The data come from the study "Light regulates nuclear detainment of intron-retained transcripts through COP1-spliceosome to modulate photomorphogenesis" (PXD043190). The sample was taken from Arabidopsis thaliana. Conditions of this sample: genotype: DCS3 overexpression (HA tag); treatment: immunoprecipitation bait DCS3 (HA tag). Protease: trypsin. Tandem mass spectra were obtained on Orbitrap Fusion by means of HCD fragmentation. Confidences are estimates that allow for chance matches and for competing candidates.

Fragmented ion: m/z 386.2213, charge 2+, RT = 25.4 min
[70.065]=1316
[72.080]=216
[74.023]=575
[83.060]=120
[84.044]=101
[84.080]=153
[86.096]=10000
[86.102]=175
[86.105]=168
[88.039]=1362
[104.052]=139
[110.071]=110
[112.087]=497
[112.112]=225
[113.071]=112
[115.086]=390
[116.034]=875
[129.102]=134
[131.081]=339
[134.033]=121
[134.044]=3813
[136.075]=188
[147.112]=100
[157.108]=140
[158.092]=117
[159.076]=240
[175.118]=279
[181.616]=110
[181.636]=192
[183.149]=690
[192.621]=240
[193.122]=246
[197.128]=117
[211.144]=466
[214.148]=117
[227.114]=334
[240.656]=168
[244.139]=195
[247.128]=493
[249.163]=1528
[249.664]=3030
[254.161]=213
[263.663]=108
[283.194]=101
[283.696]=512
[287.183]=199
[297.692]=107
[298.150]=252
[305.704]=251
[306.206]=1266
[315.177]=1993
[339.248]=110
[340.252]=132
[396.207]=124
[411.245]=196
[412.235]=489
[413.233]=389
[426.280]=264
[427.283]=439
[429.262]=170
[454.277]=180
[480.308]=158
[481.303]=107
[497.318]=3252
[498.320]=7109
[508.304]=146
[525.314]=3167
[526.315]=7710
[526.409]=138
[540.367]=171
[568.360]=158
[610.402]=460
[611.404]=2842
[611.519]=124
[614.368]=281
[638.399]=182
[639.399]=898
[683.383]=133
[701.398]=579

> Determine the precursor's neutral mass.
First m/z − 1.00728, then × 2: 770.428 Da.

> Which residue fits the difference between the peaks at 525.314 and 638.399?
The residue matching the gap of 113.085 is leucine or isoleucine (L/I), residue mass 113.084.

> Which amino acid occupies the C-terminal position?
That is aspartate (D).

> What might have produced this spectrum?
ASRPLLD (95%)

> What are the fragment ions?
- 134.04: y1
- 247.13: y2
- 159.08: b2
- 315.18: b3
- 525.31: b5
- 638.40: b6
- 116.03: y1-18
- 298.15: b3-17
- 131.08: a2
- 287.18: a3
- 497.32: a5
- 610.40: a6
- 454.28: internal SRPL
- 70.07: Imm-P
- 86.10: Imm-L/I
- 88.04: Imm-D
- 112.09: Imm-R-17

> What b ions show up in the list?
b2, b3, b5 and b6.

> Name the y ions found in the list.
y1 and y2.

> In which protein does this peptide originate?
DExH-box ATP-dependent RNA helicase DExH12 (BRR2A, Q9SYP1), residues 1718 to 1724 (shared; other genes: 3).

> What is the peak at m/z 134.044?
At m/z 134.044 the ion is y1, which denotes the last residue (D), charge 1+.